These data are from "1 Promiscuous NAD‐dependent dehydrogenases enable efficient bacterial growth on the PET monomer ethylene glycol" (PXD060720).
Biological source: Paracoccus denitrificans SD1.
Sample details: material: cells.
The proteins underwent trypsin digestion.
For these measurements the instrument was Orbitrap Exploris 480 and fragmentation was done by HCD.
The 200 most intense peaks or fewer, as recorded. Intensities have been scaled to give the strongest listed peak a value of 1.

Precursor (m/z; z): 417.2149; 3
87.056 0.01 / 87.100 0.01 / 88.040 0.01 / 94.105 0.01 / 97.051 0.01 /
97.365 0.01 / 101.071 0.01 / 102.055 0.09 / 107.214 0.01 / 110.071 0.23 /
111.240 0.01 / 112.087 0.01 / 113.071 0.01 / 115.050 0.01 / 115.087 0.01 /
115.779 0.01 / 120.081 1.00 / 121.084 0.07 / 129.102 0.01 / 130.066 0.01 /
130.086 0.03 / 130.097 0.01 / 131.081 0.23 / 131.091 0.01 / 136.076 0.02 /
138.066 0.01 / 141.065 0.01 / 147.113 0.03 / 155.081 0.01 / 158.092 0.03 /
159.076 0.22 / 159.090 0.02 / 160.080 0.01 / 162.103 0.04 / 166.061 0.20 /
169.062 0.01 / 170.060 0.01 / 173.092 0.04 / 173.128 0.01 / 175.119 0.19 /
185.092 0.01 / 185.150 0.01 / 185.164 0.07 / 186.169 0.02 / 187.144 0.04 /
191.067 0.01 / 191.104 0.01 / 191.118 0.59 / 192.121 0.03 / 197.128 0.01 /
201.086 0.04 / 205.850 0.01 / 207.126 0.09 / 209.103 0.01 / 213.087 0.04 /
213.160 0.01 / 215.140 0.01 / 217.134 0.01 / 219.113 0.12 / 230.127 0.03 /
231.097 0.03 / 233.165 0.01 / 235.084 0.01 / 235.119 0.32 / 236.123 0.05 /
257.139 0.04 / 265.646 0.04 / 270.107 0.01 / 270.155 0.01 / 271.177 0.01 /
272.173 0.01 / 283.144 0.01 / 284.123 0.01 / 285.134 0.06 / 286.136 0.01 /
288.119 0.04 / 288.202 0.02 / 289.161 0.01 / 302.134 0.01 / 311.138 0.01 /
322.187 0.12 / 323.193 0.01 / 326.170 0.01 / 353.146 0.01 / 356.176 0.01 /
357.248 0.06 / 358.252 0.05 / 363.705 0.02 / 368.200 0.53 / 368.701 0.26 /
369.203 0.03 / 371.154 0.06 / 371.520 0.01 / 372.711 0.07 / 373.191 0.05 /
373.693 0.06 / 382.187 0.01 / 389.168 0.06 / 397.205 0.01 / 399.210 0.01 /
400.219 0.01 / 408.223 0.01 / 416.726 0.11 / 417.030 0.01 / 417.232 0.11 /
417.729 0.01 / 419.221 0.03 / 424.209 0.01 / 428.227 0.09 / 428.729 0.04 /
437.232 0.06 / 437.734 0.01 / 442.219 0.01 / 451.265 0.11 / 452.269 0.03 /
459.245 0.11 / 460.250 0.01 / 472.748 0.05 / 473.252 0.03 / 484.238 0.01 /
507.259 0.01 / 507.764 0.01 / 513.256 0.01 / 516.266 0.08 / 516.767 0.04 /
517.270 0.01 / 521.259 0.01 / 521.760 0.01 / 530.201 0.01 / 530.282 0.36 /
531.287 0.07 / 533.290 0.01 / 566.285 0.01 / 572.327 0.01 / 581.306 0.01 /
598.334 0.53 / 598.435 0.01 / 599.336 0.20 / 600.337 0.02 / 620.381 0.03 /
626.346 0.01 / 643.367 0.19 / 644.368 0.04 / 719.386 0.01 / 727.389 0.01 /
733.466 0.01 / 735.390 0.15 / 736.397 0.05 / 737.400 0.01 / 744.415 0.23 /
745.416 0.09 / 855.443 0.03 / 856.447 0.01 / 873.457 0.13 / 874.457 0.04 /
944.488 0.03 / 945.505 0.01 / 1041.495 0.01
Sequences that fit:
1. AFSAETIAHFR [firm]
Molecular formula: C57H84N16O16 | Theoretical neutral mass: 1248.6251 Da | Precursor error: -1.8 ppm | Matched intensity: 58% | Bonds covered: 9 of 10 | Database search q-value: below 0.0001 | Protein match: Zinc finger, CHC2-family protein (Pden_0446, A1AZ66) | Protein positions: 148-158
Peak labels:
m/z 102.055: E immonium
m/z 110.071: H immonium
m/z 112.087: R-NH3 immonium
m/z 120.081: F immonium
m/z 121.084: F immonium M+1
m/z 131.081: int. SA-CO
m/z 141.065: int. SA-H2O
m/z 158.092: y1-NH3
m/z 159.076: int. SA
m/z 160.080: int. SA M+1
m/z 173.092: int. AE-CO
m/z 175.119: y1
m/z 187.144: int. TI-CO
m/z 191.118: a2
m/z 192.121: a2 M+1
m/z 197.128: int. TI-H2O
m/z 201.086: int. AE
m/z 209.103: int. AH
m/z 213.087: int. ET-H2O
m/z 215.140: int. TI
m/z 219.113: b2
m/z 230.127: y3++
m/z 231.097: int. ET
m/z 257.139: int. HF-CO
m/z 265.646: y4++
m/z 270.107: int. SAE-H2O
m/z 284.123: int. AET-H2O
m/z 285.134: int. HF
m/z 286.136: int. HF M+1
m/z 288.119: int. SAE
m/z 302.134: int. AET
m/z 322.187: y2
m/z 323.193: y2 M+1
m/z 363.705: y6-H2O++
m/z 372.711: y6++
m/z 389.168: int. SAET
m/z 428.227: y7-H2O++
m/z 428.729: y7-H2O++ M+1
m/z 437.232: y7++
m/z 437.734: y7++ M+1
m/z 442.219: y3-NH3
m/z 459.245: y3
m/z 460.250: y3 M+1
m/z 472.748: y8++
m/z 473.252: y8++ M+1
m/z 507.259: y9-H2O++
m/z 507.764: y9-H2O++ M+1
m/z 513.256: y4-NH3
m/z 516.266: y9++
m/z 516.767: y9++ M+1
m/z 517.270: y9++ M+2
m/z 530.282: y4
m/z 531.287: y4 M+1
m/z 626.346: y5-NH3
m/z 643.367: y5
m/z 644.368: y5 M+1
m/z 727.389: y6-NH3
m/z 744.415: y6
m/z 745.416: y6 M+1
m/z 855.443: y7-H2O
m/z 856.447: y7-H2O M+1
m/z 873.457: y7
m/z 874.457: y7 M+1
m/z 944.488: y8